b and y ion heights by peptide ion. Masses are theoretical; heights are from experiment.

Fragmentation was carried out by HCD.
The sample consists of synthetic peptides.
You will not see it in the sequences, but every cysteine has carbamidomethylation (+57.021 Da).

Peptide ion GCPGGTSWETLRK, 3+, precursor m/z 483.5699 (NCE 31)
• 147.113 : 6 [y1]
• 218.059 : 22 [b2]
• 259.176 : 2 [y4^2]
• 303.214 : 3 [y2]
• 323.698 : 1 [y5^2]
• 416.298 : 4 [y3]
• 416.737 : 1 [y6^2]
• 460.253 : 2 [y7^2]
• 510.777 : 2 [y8^2]
• 517.346 : 12 [y4]
• 539.288 : 6 [y9^2]
• 567.799 : 18 [y10^2]
• 616.325 : 100 [y11^2]
• 646.388 : 13 [y5]
• 832.468 : 10 [y6]
• 919.500 : 12 [y7]
• 1020.547 : 3 [y8]
• 1077.569 : 6 [y9]
• 1134.590 : 14 [y10]

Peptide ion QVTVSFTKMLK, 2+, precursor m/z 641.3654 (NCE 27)
• 147.113 : 23 [y1]
• 228.134 : 38 [b2]
• 260.197 : 10 [y2]
• 329.182 : 10 [b3]
• 384.228 : 2 [y6^2]
• 391.237 : 8 [y3]
• 427.744 : 5 [y7^2]
• 428.250 : 5 [b4]
• 477.278 : 8 [y8^2]
• 515.282 : 1 [b5]
• 519.332 : 6 [y4]
• 527.802 : 23 [y9^2]
• 568.313 : 3 [b10^2]
• 577.336 : 7 [y10^2]
• 620.380 : 13 [y5]
• 763.398 : 2 [b7]
• 767.448 : 18 [y6]
• 854.480 : 74 [y7]
• 891.493 : 1 [b8]
• 953.549 : 24 [y8]
• 1022.534 : 3 [b9]
• 1054.597 : 100 [y9]
• 1135.618 : 5 [b10]
• 1153.665 : 5 [y10]

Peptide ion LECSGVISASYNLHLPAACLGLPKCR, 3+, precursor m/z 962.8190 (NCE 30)
• 175.119 : 10 [y1]
• 243.134 : 23 [b2]
• 403.165 : 13 [b3]
• 547.218 : 9 [b5]
• 560.297 : 23 [y4]
• 621.826 : 10 [y11^2]
• 646.286 : 14 [b6]
• 678.368 : 2 [y12^2]
• 730.403 : 10 [y6]
• 860.461 : 4 [y15^2]
• 942.470 : 4 [b18^2]
• 985.509 : 12 [y17^2]
• 1003.518 : 9 [y8]
• 1021.027 : 16 [y18^2]
• 1064.543 : 40 [y19^2]
• 1121.085 : 52 [y20^2]
• 1145.592 : 4 [y10]
• 1170.619 : 8 [y21^2]
• 1199.130 : 12 [y22^2]
• 1242.645 : 100 [y11]
• 1242.646 : 100 [y23^2]
• 1322.661 : 12 [y24^2]
• 1355.729 : 20 [y12]
• 1492.787 : 8 [y13]

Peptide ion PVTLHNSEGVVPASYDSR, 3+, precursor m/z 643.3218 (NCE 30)
• 175.119 : 5 [y1]
• 197.128 : 6 [b2]
• 262.151 : 22 [y2]
• 298.176 : 2 [b3]
• 331.685 : 1 [b6^2]
• 375.201 : 1 [b7^2]
• 377.178 : 2 [y3]
• 398.185 : 42 [y7^2]
• 439.722 : 2 [b8^2]
• 447.719 : 3 [y8^2]
• 468.233 : 35 [b9^2]
• 517.767 : 12 [b10^2]
• 540.241 : 5 [y4]
• 548.319 : 4 [b5]
• 627.273 : 17 [y5]
• 662.362 : 4 [b6]
• 698.310 : 14 [y6]
• 749.394 : 1 [b7]
• 759.353 : 1 [y14^2]
• 795.363 : 100 [y7]
• 878.437 : 3 [b8]
• 894.432 : 6 [y8]
• 915.953 : 2 [y17^2]
• 935.458 : 28 [b9]
• 1034.526 : 28 [b10]
• 1050.521 : 2 [y10]
• 1133.595 : 10 [b11]